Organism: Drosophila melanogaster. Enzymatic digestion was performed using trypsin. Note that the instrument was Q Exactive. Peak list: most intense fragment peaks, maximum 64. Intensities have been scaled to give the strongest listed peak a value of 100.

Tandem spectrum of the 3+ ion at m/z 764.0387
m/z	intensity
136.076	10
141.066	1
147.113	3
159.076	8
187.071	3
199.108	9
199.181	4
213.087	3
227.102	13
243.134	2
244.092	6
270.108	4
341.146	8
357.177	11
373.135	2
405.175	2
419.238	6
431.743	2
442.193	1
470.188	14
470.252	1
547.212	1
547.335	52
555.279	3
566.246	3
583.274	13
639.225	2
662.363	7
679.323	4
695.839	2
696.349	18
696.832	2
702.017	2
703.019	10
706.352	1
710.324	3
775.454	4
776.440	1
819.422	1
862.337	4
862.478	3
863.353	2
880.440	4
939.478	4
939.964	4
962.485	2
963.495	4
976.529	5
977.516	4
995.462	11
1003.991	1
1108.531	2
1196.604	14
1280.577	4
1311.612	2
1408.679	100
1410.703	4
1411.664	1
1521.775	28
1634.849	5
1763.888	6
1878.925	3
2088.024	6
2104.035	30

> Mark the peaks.
136.076 is immonium Y; 147.113 is y1+; 159.076 is a2+; 187.071 is b2+; 199.108 is int(PE-CO); 213.087 is int(PD); 227.102 is int(PE); 243.134 is int(EI); 244.092 is int(EN); 270.108 is int(PDG); 341.146 is int(PEN); 357.177 is int(NEI); 373.135 is int(ENE); 431.743 is y7++; 470.188 is int(PENE); 547.212 is int(PDGYN); 547.335 is y4+; 583.274 is int(PENEI); 639.225 is b6-NH3+; 662.363 is y5+; 695.839 is y12-H2O++; 702.017 is y18+++; 775.454 is y6+; 862.478 is y7+; 939.478 is y16++; 976.529 is y8+; 1003.991 is y17++; 1196.604 is y10+; 1311.612 is y11+; 1408.679 is y12+; 1521.775 is y13+; 1634.849 is y14+; 1763.888 is y15+; 2104.035 is y18+

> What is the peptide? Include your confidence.
DAPENEIIPDGYNSLDPFRK (confidence 99%)